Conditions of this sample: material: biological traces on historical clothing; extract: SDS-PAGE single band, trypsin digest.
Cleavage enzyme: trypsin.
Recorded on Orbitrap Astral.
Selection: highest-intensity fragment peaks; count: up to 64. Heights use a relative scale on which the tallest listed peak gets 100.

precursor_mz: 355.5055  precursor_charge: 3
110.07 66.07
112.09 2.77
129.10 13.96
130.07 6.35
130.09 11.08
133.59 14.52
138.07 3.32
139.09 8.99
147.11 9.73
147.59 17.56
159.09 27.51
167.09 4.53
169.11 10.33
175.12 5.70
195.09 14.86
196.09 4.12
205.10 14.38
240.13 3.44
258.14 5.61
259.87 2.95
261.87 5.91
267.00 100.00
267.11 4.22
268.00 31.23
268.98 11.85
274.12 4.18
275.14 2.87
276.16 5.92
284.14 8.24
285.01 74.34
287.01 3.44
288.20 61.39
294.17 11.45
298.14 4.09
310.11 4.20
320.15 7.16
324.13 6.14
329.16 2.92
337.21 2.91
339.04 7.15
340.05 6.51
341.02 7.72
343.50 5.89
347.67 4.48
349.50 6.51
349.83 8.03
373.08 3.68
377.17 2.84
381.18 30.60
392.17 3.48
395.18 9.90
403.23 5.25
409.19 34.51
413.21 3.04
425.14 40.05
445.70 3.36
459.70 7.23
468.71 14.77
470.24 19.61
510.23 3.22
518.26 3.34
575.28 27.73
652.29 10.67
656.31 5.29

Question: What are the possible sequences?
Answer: RHDWGHEK (0.99)

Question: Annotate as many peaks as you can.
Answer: 110.07: immonium H; 112.09: immonium R-NH3; 129.10: y1-H2O; 130.09: y1-NH3; 147.11: y1; 147.59: b2(2+); 159.09: immonium W; 196.09: b3-H2O(2+); 205.10: b3(2+); 258.14: y2-H2O; 276.16: y2; 294.17: b2; 298.14: b4(2+); 320.15: y5-NH3(2+); 324.13: GHE internal; 349.50: p-H2O(3+); 349.83: p-NH3(3+); 377.17: y6-H2O(2+); 392.17: b3-NH3; 395.18: b6(2+); 409.19: b3; 413.21: y3; 459.70: b7(2+); 470.24: y4; 652.29: b5; 656.31: y5

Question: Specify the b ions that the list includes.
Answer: b2, b3, b4, b5, b6 and b7.